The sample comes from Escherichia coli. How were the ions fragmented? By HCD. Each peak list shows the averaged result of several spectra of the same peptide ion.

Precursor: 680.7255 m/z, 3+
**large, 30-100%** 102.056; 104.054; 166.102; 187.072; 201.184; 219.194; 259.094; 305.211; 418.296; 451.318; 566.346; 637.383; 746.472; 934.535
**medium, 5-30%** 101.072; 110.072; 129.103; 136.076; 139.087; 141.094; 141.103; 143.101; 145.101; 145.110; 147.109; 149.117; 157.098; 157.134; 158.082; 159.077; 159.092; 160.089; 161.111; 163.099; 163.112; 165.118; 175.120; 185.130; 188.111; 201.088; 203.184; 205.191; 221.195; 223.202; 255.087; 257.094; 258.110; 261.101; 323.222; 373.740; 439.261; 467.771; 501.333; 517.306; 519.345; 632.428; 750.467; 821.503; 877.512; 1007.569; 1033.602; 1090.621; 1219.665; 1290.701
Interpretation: [iTRAQ8plex]-ITLNMGVGEAIADK[iTRAQ8plex]
Estimated probability: 0.99
Mods: an iTRAQ 8-plex tag on the N-terminus and an iTRAQ 8-plex tag on K14 | Formula: C75[13C]14H154N22[15N]2O27S | Theoretical neutral mass: 2039.1546 Da | Matched intensity: 57% | Protein match: Large ribosomal subunit protein uL5 (rplE, P62399) | Position in protein: 34-47 | Protein's organism: Escherichia coli | Order not shown by the fragments: none
Assignments: 451.318 -> y1 | 566.346 -> y2 | 637.383 -> y3 | 750.467 -> y4 | 821.503 -> y5 | 1007.569 -> y7 | 418.296 -> b1 | 519.345 -> b2 | 632.428 -> b3 | 746.472 -> b4 | 877.512 -> b5 | 934.535 -> b6 | 1033.602 -> b7 | 1090.621 -> b8 | 1219.665 -> b9 | 1290.701 -> b10 | 501.333 -> b2-H2O | 129.103 -> int GV-CO | 157.098 -> int GV | 157.134 -> int AI-CO | 159.077 -> int GE-CO | 185.130 -> int AI | 187.072 -> int GE | 201.088 -> int EA | 258.110 -> int GEA | 102.056 -> imm(E) | 104.054 -> imm(M) | 305.211 -> whole tag